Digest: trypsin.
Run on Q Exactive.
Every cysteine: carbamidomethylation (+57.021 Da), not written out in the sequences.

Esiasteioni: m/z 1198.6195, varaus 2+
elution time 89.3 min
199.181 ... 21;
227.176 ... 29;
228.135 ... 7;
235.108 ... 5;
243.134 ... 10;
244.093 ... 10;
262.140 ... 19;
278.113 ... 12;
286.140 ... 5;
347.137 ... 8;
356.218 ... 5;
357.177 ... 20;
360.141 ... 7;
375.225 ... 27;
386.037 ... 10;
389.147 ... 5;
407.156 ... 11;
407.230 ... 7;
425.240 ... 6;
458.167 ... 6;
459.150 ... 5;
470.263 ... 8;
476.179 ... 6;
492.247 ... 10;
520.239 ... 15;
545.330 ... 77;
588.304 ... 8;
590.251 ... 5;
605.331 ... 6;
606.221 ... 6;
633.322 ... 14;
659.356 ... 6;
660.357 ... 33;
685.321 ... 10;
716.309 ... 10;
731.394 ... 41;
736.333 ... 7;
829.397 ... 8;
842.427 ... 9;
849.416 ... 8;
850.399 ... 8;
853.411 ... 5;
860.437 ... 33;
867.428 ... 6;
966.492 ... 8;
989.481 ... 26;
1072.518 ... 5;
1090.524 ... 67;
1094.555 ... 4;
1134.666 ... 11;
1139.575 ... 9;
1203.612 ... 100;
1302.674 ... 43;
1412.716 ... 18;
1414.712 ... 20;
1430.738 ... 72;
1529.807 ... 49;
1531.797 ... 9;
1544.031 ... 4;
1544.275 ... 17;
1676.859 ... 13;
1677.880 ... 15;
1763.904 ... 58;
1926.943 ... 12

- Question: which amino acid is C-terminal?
  Lysine (K).

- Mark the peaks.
  262.140 = y_2 +DK | 375.225 = y_3 +I | 545.330 = y_5 +GI | 660.357 = y_6 +D | 731.394 = y_7 +A | 860.437 = y_8 +E | 989.481 = y_9 +E | 1090.524 = y_10 +T | 1203.612 = y_11 +L | 1302.674 = y_12 +V | 1430.738 = y_13 +Q | 1529.807 = y_14 +V | 1763.904 = y_16 +SF | 227.176 = b_2 +IL | 356.218 = b_3 +E | 470.263 = b_4 +N | 633.322 = b_5 +Y | 867.428 = b_7 +SF | 966.492 = b_8 +V | 1094.555 = b_9 +Q | 842.427 = y_8-18 | 1072.518 = y_10-18 | 1412.716 = y_13-18 | 849.416 = b_7-18 | 850.399 = b_7-17 | 199.181 = a_2 | 605.331 = a_5 | 228.135 = internal-VQ | 235.108 = internal-SF | 243.134 = internal-LE | 244.093 = internal-EN | 278.113 = internal-NY | 286.140 = internal-DGI | 357.177 = internal-LEN | 360.141 = internal-TEE | 389.147 = internal-ENY-18 | 407.156 = internal-ENY | 520.239 = internal-LENY

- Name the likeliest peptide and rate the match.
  {"ILENYSFVQVLTEEADGIIDK": "confident"}

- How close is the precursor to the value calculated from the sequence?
  Taking 1198.6152 as the calculated m/z, the error equals +3.6 ppm.

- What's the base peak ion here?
  The ion at m/z 1203.612 is y_11, corresponding to the last 11 residues (LTEEADGIIDK), charge 1+.